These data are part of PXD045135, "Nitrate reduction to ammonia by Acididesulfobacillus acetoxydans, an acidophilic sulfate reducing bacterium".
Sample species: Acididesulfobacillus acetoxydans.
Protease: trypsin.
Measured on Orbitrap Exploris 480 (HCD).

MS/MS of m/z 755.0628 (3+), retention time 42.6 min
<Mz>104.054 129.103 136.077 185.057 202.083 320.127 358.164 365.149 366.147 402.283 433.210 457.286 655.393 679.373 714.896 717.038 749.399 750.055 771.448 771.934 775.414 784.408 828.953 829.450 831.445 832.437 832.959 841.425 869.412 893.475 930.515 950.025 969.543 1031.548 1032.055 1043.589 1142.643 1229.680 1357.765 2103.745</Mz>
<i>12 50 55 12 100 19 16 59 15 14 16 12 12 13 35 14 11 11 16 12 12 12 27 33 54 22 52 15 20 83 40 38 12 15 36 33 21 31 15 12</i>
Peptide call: SNYLEDLAQSVIVGQEDRVK
Reliability: 0.99
Elemental formula: C97H159N27O35 | Error: +7.7 ppm | Share of listed intensity explained: 71% | Bonds covered: 13 of 19 | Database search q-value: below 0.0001 | Protein match: Dimethylamine corrinoid protein 1 (DEACI_1254, A0A8S0WWY6) | Protein positions: 2-21 | Species: Acididesulfobacillus acetoxydans | Measured neutral mass: 2262.167 Da | Order not fixed by the main ion series: S1-N2, G14-D17, R18-K20
Annotated peaks:
129.103,y(1)-H2O+
136.077,immonium Y
185.057,b(2)-NH3+
202.083,b(2)+
358.164,int. LED
365.149,b(3)+
402.283,y(3)+
679.373,y(12)++
714.896,y(13)++
749.399,parent-NH3+++
771.448,y(14)++
828.953,y(15)++
829.450,y(15)++ M+1
831.445,y(7)+
893.475,y(16)++
930.515,y(8)+
950.025,y(17)++
1031.548,y(18)++
1043.589,y(9)+
1142.643,y(10)+
1229.680,y(11)+
1357.765,y(12)+